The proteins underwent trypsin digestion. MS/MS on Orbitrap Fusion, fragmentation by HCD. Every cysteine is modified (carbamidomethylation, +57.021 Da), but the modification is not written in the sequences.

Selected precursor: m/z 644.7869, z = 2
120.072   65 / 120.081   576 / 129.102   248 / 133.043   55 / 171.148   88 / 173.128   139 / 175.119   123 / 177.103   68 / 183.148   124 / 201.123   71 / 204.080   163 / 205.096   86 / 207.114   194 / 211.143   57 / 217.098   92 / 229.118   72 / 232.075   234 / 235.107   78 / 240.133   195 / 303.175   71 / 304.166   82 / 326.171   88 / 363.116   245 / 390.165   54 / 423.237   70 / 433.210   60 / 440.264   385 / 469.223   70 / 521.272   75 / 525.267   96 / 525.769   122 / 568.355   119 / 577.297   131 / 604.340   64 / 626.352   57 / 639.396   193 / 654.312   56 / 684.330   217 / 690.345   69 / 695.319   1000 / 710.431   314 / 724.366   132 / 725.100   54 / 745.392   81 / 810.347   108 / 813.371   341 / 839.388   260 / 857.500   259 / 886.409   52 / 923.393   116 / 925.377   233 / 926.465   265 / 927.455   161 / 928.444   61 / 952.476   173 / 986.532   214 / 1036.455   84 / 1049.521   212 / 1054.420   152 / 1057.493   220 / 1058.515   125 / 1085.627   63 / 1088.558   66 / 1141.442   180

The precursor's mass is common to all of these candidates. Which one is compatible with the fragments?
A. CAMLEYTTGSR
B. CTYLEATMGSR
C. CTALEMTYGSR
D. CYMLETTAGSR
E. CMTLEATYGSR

CAMLEYTTGSR, option A. b and y ions matched to peaks: 8 for A, 1 for B, 1 for C, 1 for D and 2 for E.

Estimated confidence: 99%
Annotation: 175.119 [y1], 521.272 [y5], 684.330 [y6], 813.371 [y7], 926.465 [y8], 1057.493 [y9], 232.075 [b2], 363.116 [b3], 133.043 [a1], 204.080 [a2]
Looks chimeric with: FSEDDPEYMR, charge 2, m/z 644.76; its peaks: 235.107 [b2], 469.223 [y3], 695.319 [y5], 810.347 [y6], 925.377 [y7], 1054.420 [y8], 1141.442 [y9]